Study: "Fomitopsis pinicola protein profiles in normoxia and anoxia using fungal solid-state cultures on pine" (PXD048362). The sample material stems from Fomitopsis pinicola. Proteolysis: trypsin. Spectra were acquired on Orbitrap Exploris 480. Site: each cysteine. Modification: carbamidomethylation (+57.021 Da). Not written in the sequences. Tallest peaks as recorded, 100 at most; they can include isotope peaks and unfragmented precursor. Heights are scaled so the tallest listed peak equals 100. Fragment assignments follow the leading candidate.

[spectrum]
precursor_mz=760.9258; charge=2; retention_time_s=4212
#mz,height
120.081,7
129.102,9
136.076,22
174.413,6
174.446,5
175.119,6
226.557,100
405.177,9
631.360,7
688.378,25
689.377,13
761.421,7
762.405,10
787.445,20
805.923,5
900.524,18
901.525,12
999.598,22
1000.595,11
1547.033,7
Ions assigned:
- y1, 175.119
- y7, 631.360
- y8, 688.378
- y9, 787.445
- y10, 900.524
- y11, 999.598
- b4-18, 405.177
- imm(Y), 136.076
- y8 iso1, 689.377
- y10 iso1, 901.525
- y11 iso1, 1000.595
Peptide matches:
  ASYTVVLVGATGGLGR 90%
Modified residues: none | Chemical formula: C67H113N19O21 | Theoretical neutral mass: 1519.8358 Da | Mass error: +0.8 ppm | Matched intensity: 52% | Bonds covered: 6 of 15 | Observed mass: 1519.837 Da | Order not shown by the fragments: A1-V5, A10-G15